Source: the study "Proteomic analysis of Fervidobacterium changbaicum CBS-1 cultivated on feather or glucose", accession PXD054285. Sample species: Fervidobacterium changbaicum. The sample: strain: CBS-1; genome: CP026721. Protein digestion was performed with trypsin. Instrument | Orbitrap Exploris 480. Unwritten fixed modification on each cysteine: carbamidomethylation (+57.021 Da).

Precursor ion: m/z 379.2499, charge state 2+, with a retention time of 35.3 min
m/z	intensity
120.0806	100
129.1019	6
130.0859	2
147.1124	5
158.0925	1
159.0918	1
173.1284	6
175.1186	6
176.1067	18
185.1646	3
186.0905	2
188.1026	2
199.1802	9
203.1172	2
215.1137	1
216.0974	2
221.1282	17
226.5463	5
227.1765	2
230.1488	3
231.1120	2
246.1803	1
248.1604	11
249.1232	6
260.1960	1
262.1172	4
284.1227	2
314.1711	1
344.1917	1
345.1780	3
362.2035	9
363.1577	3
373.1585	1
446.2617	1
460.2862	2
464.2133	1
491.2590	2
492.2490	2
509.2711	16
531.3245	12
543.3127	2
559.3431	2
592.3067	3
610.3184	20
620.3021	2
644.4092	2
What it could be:
#1 LIATAIR: 75%
Precursor neutral mass: 756.485 Da
Peak assignments: 158.0925 = y1-NH3, 175.1186 = y1, 199.1802 = a2, 227.1765 = b2, 460.2862 = y4, 531.3245 = y5, 644.4092 = y6